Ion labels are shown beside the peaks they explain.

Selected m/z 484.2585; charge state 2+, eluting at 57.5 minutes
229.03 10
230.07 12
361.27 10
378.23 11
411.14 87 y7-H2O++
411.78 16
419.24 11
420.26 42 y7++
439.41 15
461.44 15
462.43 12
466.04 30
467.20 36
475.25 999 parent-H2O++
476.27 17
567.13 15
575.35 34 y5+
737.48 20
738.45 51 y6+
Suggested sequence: AGTYN(deam)VTLK
Estimated confidence: strong, 85%
Lower-ranked matches: none of these (very weak, 15%)
PTMs: deamidation on N5
Formula: C43H70N10O15
Calculated mass: 966.5022 Da
Backbone bonds with an ion: 3 of 8
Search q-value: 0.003
Measured neutral mass: 966.502 Da

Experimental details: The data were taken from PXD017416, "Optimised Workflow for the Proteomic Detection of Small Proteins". Cleavage enzyme: trypsin. Spectra were acquired by CID fragmentation. Fragment masses are of low resolution, good to about 0.5 m/z.